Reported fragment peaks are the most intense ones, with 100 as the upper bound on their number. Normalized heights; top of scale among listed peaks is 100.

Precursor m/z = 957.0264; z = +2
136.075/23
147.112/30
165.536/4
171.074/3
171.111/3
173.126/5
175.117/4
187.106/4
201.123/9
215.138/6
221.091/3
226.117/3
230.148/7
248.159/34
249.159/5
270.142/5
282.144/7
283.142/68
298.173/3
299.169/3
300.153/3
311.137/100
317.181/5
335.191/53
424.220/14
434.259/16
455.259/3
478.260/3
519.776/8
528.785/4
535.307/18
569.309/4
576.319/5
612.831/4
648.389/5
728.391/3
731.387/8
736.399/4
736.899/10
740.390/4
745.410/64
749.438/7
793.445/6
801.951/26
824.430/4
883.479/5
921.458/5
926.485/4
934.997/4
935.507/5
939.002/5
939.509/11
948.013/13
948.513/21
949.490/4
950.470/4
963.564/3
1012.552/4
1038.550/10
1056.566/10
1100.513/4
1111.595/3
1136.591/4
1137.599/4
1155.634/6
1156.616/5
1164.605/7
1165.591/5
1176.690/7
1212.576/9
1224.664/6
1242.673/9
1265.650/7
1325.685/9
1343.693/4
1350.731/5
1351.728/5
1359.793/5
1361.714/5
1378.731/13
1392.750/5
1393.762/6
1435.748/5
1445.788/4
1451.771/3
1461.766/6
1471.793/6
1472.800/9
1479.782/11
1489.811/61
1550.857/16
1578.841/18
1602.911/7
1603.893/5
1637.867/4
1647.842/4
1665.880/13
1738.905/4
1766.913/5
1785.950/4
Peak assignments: b2 = 311.137, a2 = 283.142, y14++ = 745.410, y14 = 1489.811, y3 = 335.191, y2 = 248.159, y1 = 147.112, y15++ = 801.951, Imm-Y = 136.075, precursor-NH3++ = 948.513, b14 = 1578.841, y5 = 535.307, a14 = 1550.857, y4 = 434.259, b3 = 424.220, precursor-H2O++ = 948.013, b12 = 1378.731, b15 = 1665.880, b13 = 1479.782, y14-NH3++ = 736.899, int TV = 201.123, y14-NH3 = 1472.800, b13-H2O++ = 731.387, y2-H2O = 230.148, y7 = 749.438, b10 = 1164.605, y11 = 1176.690, b11 = 1265.650, y15 = 1602.911, b13-H2O = 1461.766, y14-H2O = 1471.793, y13 M+1 = 1393.762, int TI = 215.138, y15-NH3++ = 793.445, b12-NH3 = 1361.714, a12 M+1 = 1351.728, b16 = 1766.913, int TV-CO = 173.126, a12 = 1350.731, y16++ = 883.479, y6 = 648.389, y13 = 1392.750, y3-H2O = 317.181, b8 = 950.470, int VS = 187.106, b15-H2O++ = 824.430, b15-H2O = 1647.842, y14-H2O++ = 736.399, b13++ = 740.390, y9 = 963.564, int LPS = 298.173
Best candidate: FYLPSEGRTITLTVSTK [0.99]
Modifications: none
Molecular formula: C87H141N21O27
Precursor error: +4.0 ppm
Explained intensity: 77%
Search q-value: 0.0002
Order not shown by the fragments: S5-E6, G7-R8, T9-I10

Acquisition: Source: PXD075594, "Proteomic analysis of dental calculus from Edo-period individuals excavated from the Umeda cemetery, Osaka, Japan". Calculus (<10 mg) decalcified with EDTA (Tryps-IN protocol); EDTA supernatant and washed pellet fractions digested with trypsin and Lys-C, C18 StageTip cleanup; LC-MS/MS on Orbitrap Q Exactive Plus. Sample conditions: organism: Homo sapiens; material: dental calculus (archaeological). The digesting enzyme was trypsin. Spectra from Q Exactive Plus, fragmentation method HCD.